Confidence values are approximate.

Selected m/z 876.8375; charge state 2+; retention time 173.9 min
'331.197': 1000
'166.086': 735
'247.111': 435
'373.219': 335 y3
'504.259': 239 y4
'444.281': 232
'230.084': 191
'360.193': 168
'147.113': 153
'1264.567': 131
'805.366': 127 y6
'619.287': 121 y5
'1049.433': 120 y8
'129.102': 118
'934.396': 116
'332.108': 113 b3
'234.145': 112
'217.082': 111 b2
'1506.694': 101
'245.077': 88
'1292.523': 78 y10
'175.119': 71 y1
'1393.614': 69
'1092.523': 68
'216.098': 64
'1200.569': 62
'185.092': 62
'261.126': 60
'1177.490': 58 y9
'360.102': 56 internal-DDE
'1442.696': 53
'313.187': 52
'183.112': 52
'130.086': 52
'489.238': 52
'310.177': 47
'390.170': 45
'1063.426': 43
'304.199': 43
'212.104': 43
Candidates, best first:
  TDDEDQDEWDMPTR (prob. 99%)
PTMs: none
Calculated mass: 1751.6581 Da
Precursor error: +1.4 ppm
Cleavages seen: 10 of 13
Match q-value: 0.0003

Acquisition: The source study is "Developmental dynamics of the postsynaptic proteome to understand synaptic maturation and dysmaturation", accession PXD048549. The study's record names Callithrix jacchus and Mus musculus. Postsynaptic density purified by differential and sucrose gradient centrifugation; reduction, carboxymethylation, desalting, trypsin digestion; nano-LC C18 250 min gradient on Q Exactive HF-X, positive mode, top-10 data-dependent acquisition, label-free quantification. Conditions of this sample: health: normal; time: adult; extract: postsynaptic density fraction. Proteins were digested with trypsin. MS2 spectra: HCD, acquired on Q Exactive HF-X.